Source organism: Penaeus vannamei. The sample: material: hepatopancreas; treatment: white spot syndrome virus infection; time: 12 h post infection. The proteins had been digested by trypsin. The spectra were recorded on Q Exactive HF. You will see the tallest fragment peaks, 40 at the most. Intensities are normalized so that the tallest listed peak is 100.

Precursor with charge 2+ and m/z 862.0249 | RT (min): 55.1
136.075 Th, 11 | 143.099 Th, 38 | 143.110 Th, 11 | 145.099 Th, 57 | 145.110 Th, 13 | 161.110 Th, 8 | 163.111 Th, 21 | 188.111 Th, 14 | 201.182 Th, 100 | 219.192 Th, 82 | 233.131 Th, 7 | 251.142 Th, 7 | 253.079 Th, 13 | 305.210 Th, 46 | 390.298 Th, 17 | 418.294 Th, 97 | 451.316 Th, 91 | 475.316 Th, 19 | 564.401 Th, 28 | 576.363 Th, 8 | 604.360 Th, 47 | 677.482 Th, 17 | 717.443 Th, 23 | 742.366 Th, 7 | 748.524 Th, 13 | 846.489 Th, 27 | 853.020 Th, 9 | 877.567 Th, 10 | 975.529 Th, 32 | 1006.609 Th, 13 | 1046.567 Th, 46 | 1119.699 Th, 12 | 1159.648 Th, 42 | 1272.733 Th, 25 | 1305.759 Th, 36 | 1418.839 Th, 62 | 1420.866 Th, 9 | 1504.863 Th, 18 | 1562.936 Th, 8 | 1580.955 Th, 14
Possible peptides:
1) [iTRAQ8plex]-IGELEEALLK[iTRAQ8plex] (99%)
Chemical formula: C64[13C]14H135N17[15N]2O23
Precursor error: -2.1 ppm
Intensity explained: 57%
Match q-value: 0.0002
Organism: Penaeus vannamei
Peak identities:
ion	m/z
cleaved tag	305.21
a1	390.30
b1	418.29
y1	451.32
b2	475.32
y2	564.40
a3	576.36
b3	604.36
y3	677.48
b4	717.44
y4	748.52
b5	846.49
p-H2O++	853.02
y5	877.57
b6	975.53
y6	1006.61
b7	1046.57
y7	1119.70
b8	1159.65
b9	1272.73
y9	1305.76